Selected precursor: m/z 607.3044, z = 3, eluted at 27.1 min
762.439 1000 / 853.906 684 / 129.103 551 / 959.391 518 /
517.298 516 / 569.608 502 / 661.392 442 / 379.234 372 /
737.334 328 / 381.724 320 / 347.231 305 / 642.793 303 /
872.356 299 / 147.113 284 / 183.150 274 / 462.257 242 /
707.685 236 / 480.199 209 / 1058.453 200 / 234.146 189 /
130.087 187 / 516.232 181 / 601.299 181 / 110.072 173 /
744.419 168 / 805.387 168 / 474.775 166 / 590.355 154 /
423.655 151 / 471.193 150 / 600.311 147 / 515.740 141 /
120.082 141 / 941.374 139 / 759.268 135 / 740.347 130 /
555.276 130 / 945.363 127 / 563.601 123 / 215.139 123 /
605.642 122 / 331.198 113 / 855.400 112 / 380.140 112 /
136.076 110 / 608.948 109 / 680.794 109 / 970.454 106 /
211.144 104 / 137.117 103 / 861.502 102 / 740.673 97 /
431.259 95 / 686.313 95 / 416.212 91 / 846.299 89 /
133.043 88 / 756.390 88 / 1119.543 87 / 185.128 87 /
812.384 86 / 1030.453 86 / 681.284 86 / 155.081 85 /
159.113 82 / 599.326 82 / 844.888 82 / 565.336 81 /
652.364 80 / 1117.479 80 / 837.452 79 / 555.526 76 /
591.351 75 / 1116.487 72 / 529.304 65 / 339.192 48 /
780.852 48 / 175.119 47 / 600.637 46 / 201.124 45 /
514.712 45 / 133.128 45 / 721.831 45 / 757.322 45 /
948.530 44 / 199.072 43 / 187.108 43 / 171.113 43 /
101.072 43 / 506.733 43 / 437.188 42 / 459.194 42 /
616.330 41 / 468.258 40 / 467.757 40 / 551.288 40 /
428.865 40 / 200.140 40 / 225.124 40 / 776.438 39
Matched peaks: 129.103 y1-18, 130.087 y1-17, 133.043 imm(C(cam)), 147.113 y1, 159.113 internal-SV-28, 183.150 a2, 187.108 internal-SV, 200.140 internal-AK, 201.124 internal-VT, 211.144 b2, 234.146 y2, 331.198 y6^2+, 347.231 y3, 381.724 y7^2+, 416.212 internal-TAKD, 431.259 y8^2+, 462.257 y4, 471.193 b8-18^2+, 474.775 y9^2+, 480.199 b8^2+, 569.608 y15^3+, 590.355 y5, 601.299 prec-18^3+, 661.392 y6, 737.334 b13^2+, 744.419 y7-18, 757.322 b6, 762.439 y7, 805.387 y14^2+, 844.888 y15-18^2+, 853.906 y15^2+, 861.502 y8, 872.356 b7, 941.374 b8-18, 948.530 y9, 959.391 b8, 1058.453 b9
Match: LPC(cam)RDDDSVTAKDLSK - 99%
Mods: carbamidomethylation on C3
Theoretical neutral mass: 1818.8782 Da
Order taken from the database: C3-D6

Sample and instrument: The sample under study is from Homo sapiens. Recorded for this sample: extract: whole proteome; method: triplex SILAC (light/medium/heavy), basic reversed-phase fractionation, Q Exactive; silac mix: light DMSO, medium lenalidomide 1 uM, heavy lenalidomide 10 uM; fraction: 13. enzyme=trypsin. Method used for fragmentation: HCD.